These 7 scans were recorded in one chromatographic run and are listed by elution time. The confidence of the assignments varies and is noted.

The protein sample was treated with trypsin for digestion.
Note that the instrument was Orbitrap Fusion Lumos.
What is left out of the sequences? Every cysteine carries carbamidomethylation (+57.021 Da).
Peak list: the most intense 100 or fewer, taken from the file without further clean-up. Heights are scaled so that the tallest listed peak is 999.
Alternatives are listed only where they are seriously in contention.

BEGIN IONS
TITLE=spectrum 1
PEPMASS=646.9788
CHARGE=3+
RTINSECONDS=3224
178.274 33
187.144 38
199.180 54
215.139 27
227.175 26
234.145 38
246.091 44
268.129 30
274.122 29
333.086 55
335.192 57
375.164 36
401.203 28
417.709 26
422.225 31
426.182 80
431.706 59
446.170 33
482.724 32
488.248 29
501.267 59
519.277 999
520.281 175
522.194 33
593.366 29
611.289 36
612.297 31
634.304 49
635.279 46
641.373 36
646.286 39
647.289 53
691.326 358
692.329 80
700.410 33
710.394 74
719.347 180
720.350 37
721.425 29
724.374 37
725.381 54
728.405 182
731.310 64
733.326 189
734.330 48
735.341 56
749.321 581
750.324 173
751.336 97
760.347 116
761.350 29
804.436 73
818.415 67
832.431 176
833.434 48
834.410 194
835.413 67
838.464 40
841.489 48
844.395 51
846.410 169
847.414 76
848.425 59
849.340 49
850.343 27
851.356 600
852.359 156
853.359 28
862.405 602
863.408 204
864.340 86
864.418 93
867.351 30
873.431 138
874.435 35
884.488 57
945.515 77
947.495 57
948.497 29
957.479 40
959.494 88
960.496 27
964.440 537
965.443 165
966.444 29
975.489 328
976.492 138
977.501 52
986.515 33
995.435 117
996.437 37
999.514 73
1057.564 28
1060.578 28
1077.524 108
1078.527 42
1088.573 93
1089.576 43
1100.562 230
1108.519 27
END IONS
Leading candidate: no confident match
Neutral mass: 1937.915 Da

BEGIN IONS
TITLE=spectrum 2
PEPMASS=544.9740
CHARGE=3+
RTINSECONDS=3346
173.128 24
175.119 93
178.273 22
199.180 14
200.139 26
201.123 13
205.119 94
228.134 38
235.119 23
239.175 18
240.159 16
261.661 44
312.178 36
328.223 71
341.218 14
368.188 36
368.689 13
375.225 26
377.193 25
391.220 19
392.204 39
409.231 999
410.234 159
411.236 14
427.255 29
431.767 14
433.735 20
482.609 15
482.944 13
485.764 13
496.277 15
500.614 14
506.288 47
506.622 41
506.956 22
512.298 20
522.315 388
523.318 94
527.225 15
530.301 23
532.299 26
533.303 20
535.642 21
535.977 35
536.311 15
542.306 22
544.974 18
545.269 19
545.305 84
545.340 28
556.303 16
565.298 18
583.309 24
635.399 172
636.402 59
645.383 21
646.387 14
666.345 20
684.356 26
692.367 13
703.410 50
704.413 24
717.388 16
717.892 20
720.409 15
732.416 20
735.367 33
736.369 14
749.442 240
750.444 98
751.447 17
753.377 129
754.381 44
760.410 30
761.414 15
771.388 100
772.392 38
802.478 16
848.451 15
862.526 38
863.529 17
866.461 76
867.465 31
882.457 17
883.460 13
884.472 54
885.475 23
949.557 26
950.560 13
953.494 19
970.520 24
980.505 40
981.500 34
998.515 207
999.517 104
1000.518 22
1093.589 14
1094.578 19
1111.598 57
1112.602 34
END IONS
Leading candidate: SCIPEAILNLPHLR [uncertain]
Neutral mass: 1631.900 Da
Annotation: 175.119: y1, 261.661: y4++, 341.218: ILN internal, 375.225: y6++, 427.255: EAIL internal, 431.767: y7++, 522.315: y4, 523.318: y4 M+1, 635.399: y5, 636.402: y5 M+1, 732.416: y6-NH3, 749.442: y6, 750.444: y6 M+1, 751.447: y6 M+2, 862.526: y7, 863.529: y7 M+1

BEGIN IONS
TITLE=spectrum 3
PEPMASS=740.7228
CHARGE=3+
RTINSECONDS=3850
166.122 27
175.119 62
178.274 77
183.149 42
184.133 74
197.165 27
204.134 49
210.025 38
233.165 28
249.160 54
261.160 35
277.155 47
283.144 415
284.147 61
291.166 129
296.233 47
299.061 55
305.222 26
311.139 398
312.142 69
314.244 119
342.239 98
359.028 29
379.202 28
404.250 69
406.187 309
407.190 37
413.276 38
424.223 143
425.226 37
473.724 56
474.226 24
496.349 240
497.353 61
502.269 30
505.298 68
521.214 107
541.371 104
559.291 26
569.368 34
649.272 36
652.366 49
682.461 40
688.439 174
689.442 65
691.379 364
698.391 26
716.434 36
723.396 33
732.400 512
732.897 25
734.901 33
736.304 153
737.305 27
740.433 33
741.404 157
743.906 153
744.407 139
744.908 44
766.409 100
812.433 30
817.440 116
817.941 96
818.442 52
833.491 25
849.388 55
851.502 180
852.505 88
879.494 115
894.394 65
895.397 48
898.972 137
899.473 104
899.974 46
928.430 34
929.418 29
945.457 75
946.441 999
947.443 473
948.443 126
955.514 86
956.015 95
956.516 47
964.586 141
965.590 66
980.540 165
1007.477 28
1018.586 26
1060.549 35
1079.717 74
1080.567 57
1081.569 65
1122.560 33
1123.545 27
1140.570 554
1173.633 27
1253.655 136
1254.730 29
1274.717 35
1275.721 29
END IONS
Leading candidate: no reliable match
Neutral mass: 2219.147 Da

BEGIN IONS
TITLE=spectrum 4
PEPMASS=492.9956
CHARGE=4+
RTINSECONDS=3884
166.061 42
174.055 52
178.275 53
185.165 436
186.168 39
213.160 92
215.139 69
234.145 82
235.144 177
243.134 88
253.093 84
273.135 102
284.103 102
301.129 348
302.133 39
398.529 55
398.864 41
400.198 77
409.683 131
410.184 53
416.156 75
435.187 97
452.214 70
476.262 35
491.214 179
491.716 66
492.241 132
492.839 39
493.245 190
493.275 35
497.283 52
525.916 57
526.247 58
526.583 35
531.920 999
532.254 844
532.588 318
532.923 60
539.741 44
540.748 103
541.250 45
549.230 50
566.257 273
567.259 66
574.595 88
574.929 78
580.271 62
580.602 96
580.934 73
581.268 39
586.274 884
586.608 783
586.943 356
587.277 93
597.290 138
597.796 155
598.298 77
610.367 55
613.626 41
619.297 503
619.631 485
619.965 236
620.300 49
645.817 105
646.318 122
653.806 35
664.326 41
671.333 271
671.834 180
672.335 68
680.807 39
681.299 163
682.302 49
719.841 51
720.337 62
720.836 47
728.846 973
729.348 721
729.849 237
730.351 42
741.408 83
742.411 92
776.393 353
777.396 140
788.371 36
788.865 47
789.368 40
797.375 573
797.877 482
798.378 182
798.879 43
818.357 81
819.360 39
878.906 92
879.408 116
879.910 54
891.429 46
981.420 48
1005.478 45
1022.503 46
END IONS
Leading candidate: LVYHDFFRDPLNW[+31.9898]SK [probable]
Chemical formula: C93H129N23O25
Backbone bonds with an ion: 12 of 14
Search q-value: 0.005
Neutral mass: 1967.953 Da
Annotation: 185.165: a2, 186.168: a2 M+1, 213.160: b2, 234.145: y2, 253.093: HD internal, 273.135: YH-CO internal, 301.129: YH internal, 302.133: YH internal M+1, 398.529: b9+++, 398.864: b9+++ M+1, 400.198: VYH internal, 416.156: YHD internal, 435.187: y3-NH3, 452.214: y3, 531.920: y12+++, 532.254: y12+++ M+1, 532.588: y12+++ M+2, 532.923: y12+++ M+3, 549.230: y4-NH3, 566.257: y4, 567.259: y4 M+1, 586.274: y13+++, 586.608: y13+++ M+1, 586.943: y13+++ M+2, 587.277: y13+++ M+3, 597.290: b9++, 597.796: y9++, 598.298: y9++ M+1, 619.297: y14+++, 619.631: y14+++ M+1, 619.965: y14+++ M+2, 620.300: y14+++ M+3, 645.817: b10++, 646.318: b10++ M+1, 671.333: y10++, 671.834: y10++ M+1, 672.335: y10++ M+2, 719.841: y11-H2O++, 720.337: y11-NH3++, 720.836: y11-NH3++ M+1, 728.846: y11++, 729.348: y11++ M+1, 729.849: y11++ M+2, 730.351: y11++ M+3, 776.393: y6, 777.396: y6 M+1, 788.371: y12-H2O++, 788.865: y12-NH3++, 789.368: y12-NH3++ M+1, 797.375: y12++, 797.877: y12++ M+1, 798.378: y12++ M+2, 798.879: y12++ M+3, 878.906: y13++, 879.408: y13++ M+1, 879.910: y13++ M+2, 891.429: y7

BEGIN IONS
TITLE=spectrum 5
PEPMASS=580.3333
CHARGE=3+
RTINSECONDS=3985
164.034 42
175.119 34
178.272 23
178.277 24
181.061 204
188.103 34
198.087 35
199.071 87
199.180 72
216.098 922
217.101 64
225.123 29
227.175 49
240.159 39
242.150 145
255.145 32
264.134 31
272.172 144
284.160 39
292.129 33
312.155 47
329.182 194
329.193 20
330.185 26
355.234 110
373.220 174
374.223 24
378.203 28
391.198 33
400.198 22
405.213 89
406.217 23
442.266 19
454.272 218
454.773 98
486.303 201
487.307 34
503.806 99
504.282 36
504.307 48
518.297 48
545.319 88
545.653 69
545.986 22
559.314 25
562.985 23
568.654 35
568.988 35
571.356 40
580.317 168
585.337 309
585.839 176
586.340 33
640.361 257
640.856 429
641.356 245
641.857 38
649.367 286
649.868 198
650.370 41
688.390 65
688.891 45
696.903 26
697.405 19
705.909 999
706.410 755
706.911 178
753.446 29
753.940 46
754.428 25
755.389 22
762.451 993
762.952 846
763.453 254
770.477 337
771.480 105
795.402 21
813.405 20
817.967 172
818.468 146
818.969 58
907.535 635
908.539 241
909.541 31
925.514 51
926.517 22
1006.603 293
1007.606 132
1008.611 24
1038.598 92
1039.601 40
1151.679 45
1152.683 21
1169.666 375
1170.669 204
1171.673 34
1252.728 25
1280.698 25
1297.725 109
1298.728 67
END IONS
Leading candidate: SQLLQLRTQ[+0.9840]RPLER [favoured]
Neutral mass: 1737.978 Da
Annotation: 175.119: y1, 188.103: a2, 198.087: b2-H2O, 199.071: b2-NH3, 199.180: LL-CO internal, 216.098: b2, 217.101: b2 M+1, 227.175: LL internal, 242.150: QL internal, 312.155: b3-NH3, 329.182: b3, 330.185: b3 M+1, 355.234: QLL internal, 442.266: b4, 585.337: y9++, 585.839: y9++ M+1, 586.340: y9++ M+2, 640.361: y10-H2O++, 640.856: y10-NH3++, 641.356: y10-NH3++ M+1, 641.857: y10-NH3++ M+2, 649.367: y10++, 649.868: y10++ M+1, 650.370: y10++ M+2, 696.903: y11-H2O++, 697.405: y11-H2O++ M+1, 705.909: y11++, 706.410: y11++ M+1, 706.911: y11++ M+2, 753.446: y12-H2O++, 753.940: y12-NH3++, 762.451: y12++, 762.952: y12++ M+1, 763.453: y12++ M+2, 817.967: y13-NH3++, 818.468: y13-NH3++ M+1, 818.969: y13-NH3++ M+2, 1169.666: y9, 1170.669: y9 M+1, 1171.673: y9 M+2, 1280.698: y10-NH3, 1297.725: y10, 1298.728: y10 M+1

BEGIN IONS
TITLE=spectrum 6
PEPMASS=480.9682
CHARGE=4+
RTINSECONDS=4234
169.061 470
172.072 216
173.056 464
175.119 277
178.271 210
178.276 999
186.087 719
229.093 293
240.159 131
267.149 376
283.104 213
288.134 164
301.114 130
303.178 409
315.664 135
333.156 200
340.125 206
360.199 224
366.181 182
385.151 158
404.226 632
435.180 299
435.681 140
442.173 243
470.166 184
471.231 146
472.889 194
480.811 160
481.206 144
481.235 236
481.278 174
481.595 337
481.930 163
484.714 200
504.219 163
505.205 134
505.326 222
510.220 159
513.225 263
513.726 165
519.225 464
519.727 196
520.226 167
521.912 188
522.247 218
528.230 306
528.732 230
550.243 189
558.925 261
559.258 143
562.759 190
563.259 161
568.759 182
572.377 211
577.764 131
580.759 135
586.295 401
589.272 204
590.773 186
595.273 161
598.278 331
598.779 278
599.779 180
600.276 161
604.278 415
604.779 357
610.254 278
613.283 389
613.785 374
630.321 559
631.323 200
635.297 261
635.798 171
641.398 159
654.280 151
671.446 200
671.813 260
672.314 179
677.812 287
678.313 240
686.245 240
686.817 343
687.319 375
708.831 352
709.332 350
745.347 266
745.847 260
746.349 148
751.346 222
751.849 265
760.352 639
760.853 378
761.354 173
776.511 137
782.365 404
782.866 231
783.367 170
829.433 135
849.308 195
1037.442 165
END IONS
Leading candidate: GDGQFFAVSVVCPETGAR with an aluminium ion in place of three protons (+23.958 Da); the site is not settled [probable]
Neutral mass: 1919.844 Da
Annotation: 173.056: b2, 175.119: y1, 303.178: y3, 340.125: b4-H2O, 404.226: y4, 505.205: b5, 550.243: y10++, 590.773: y11-H2O++, 635.297: y12++, 635.798: y12++ M+1, 654.280: y6, 708.831: y13++, 709.332: y13++ M+1, 782.365: y14++, 782.866: y14++ M+1, 783.367: y14++ M+2

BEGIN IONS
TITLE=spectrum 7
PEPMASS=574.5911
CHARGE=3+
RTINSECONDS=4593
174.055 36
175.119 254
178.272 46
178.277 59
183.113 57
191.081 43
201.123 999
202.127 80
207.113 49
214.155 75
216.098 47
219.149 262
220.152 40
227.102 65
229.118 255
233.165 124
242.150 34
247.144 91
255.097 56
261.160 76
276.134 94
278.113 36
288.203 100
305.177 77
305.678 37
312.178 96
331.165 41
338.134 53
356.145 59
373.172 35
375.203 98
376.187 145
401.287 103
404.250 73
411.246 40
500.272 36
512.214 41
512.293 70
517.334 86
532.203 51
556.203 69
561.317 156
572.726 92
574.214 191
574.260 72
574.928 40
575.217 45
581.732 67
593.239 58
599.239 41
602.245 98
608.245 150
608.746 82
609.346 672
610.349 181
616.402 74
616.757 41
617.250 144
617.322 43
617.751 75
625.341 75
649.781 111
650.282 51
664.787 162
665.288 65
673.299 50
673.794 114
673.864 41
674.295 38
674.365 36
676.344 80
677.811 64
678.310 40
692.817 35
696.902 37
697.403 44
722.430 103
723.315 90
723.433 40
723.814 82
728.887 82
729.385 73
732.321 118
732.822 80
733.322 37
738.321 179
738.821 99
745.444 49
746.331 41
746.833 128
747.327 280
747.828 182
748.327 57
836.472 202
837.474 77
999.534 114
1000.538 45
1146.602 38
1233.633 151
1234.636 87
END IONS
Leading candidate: DLFLASCSQDCLIR, carrying an aluminium ion in place of three protons (+23.958 Da) at an undetermined site [probable]
Neutral mass: 1720.751 Da
Annotation: 175.119: y1, 201.123: a2, 202.127: a2 M+1, 229.118: b2, 288.203: y2, 376.187: b3, 401.287: y3, 561.317: y4, 572.726: y9-H2O++, 581.732: y9++, 608.245: y10-H2O++, 608.746: y10-H2O++ M+1, 617.250: y10++, 617.751: y10++ M+1, 664.787: y11-H2O++, 665.288: y11-H2O++ M+1, 673.794: y11++, 674.295: y11++ M+1, 738.321: y12-H2O++, 738.821: y12-H2O++ M+1, 747.327: y12++, 747.828: y12++ M+1, 748.327: y12++ M+2